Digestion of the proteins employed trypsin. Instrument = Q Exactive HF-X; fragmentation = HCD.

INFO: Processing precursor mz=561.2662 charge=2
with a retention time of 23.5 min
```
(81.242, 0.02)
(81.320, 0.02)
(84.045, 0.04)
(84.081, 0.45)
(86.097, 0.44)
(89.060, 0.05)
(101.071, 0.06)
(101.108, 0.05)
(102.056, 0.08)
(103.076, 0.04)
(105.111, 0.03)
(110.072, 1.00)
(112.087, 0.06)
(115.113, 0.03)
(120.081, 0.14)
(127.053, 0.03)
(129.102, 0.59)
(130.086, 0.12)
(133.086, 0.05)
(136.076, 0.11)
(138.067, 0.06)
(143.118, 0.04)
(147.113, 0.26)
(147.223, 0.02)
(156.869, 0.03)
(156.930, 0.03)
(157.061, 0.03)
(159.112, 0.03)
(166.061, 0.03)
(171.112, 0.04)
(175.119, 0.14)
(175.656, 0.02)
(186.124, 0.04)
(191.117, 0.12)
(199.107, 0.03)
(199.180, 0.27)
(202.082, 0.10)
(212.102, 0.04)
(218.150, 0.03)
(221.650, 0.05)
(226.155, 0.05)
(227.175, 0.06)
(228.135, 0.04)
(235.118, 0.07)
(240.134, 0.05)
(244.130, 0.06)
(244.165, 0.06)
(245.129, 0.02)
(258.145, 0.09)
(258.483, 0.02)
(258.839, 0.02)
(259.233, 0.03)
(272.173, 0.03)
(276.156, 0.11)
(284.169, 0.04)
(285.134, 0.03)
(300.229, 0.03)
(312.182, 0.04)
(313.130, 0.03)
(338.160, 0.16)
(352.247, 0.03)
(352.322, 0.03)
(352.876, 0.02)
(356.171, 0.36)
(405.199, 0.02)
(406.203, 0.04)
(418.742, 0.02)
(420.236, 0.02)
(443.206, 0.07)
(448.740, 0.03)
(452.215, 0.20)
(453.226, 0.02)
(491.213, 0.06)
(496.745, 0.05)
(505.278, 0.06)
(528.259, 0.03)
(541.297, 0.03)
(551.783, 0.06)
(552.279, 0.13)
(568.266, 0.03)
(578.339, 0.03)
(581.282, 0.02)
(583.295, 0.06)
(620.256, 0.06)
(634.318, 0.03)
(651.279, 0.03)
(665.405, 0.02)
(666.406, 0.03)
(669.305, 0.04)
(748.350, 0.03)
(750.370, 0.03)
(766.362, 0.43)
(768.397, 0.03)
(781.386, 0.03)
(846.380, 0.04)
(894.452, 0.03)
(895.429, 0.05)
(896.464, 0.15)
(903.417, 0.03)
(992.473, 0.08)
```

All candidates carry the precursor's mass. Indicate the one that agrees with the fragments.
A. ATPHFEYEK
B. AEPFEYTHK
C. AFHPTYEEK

AFHPTYEEK, option C.

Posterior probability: 99%
Explained peaks: {"y1": 147.113, "y2": 276.156, "y3": 405.199, "y4": 568.266, "y5": 669.305, "y6": 766.362, "y7": 903.417, "y7(2+)": 452.215, "b3": 356.171, "b4": 453.226, "b7": 846.380, "y1-H2O": 129.102, "y1-NH3": 130.086, "y2-H2O": 258.145, "y6-H2O": 748.350, "y7-H2O(2+)": 443.206, "b3-H2O": 338.160, "a2": 191.117, "internal-PTYE": 491.213, "internal-PTYEE": 620.256, "imm(E-H2O)": 84.045, "imm(K-NH3)": 84.081, "imm(K)": 101.108, "imm(E)": 102.056, "imm(H)": 110.072, "imm(F)": 120.081, "imm(Y)": 136.076}